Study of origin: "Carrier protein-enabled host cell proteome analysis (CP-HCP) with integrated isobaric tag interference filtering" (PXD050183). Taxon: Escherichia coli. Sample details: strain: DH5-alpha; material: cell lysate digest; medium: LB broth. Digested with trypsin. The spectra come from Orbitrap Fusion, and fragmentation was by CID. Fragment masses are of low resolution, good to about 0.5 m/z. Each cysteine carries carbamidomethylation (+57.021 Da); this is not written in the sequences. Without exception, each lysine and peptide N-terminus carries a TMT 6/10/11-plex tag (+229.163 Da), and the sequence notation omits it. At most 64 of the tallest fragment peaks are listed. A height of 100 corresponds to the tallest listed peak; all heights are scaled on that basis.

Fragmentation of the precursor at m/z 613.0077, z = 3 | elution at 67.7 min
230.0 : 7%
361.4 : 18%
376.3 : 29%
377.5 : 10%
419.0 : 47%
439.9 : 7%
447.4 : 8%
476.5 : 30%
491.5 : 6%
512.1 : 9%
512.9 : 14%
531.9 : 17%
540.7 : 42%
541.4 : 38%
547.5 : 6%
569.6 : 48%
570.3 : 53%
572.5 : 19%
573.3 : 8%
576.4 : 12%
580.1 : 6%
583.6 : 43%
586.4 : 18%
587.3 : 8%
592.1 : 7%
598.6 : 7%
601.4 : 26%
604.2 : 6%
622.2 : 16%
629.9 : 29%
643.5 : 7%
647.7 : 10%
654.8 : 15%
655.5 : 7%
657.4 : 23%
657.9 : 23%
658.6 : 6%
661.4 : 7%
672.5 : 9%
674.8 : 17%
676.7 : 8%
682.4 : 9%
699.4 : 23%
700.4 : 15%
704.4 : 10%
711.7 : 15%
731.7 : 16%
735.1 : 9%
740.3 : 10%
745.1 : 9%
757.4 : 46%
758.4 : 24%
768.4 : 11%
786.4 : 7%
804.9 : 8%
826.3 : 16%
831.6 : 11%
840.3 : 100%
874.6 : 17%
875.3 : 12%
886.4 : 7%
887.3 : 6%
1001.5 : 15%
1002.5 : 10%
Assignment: GEIIDEDDLPIK with a sodium ion in place of a proton (+21.982 Da); the site is not settled
Est. probability: 0.90
Protein: Serine--tRNA ligase (serS, P0A8L3)
Protein positions: 248-259
Taxon: Escherichia coli
Fragment matches:
376.3 → y1
586.4 → y3
699.4 → y4
419.0 → y5 2+
476.5 → y6 2+
540.7 → y7 2+
598.6 → y8 2+
654.8 → y9 2+
711.7 → y10 2+
757.4 → b5
886.4 → b6
1001.5 → b7
569.6 → b8 2+
674.8 → b10 2+
731.7 → b11 2+
682.4 → y4-NH3
377.5 → y1 iso1
587.3 → y3 iso1
758.4 → b5 iso1
1002.5 → b7 iso1